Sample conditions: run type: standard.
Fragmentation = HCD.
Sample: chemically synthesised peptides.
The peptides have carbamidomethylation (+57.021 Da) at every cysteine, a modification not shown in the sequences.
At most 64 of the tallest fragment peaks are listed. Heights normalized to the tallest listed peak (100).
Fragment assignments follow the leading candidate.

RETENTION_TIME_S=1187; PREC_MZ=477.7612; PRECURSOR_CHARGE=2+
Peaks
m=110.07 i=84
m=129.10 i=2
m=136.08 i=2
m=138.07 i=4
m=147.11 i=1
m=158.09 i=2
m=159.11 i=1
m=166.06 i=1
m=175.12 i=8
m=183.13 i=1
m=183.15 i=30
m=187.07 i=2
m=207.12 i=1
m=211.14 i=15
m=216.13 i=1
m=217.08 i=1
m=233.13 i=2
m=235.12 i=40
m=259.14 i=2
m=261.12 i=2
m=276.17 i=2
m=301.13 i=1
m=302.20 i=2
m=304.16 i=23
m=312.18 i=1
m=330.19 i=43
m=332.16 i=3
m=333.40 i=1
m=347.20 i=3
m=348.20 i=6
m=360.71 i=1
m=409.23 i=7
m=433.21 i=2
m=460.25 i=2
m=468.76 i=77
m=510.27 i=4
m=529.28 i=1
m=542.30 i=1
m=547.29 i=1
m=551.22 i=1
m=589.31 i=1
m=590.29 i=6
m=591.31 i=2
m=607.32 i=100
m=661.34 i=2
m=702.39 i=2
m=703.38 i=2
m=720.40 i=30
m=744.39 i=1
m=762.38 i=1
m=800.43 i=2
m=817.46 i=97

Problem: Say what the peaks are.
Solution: 110.07 [Imm-H] | 136.08 [Imm-Y] | 158.09 [y1-NH3] | 175.12 [y1] | 183.15 [int PL-CO] | 207.12 [a2] | 211.14 [int PL] | 233.13 [int PY-CO] | 235.12 [b2] | 259.14 [y2-NH3] | 261.12 [int PY] | 276.17 [y2] | 304.16 [y5++] | 330.19 [b3-H2O] | 332.16 [int PYA] | 347.20 [y3] | 348.20 [b3] | 360.71 [y6++] | 409.23 [y7++] | 433.21 [int PYAT] | 468.76 [p-H2O++] | 510.27 [y4] | 542.30 [int PLPYA] | 589.31 [y5-H2O] | 590.29 [y5-NH3] | 607.32 [y5] | 661.34 [b6-H2O] | 702.39 [y6-H2O] | 703.38 [y6-NH3] | 720.40 [y6] | 800.43 [y7-NH3] | 817.46 [y7]

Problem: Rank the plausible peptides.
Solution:
  HPLPYATR | 99%

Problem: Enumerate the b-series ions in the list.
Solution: b2 and b3.

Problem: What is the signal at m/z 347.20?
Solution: m/z 347.20 is assigned as y3, that is, the last 3 residues (ATR), charge 1+.

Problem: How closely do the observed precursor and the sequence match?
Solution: Since the calculated m/z is 477.7614, the error works out to -0.5 ppm.

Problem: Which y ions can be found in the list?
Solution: y1, y2, y3, y4, y5, y6 and y7.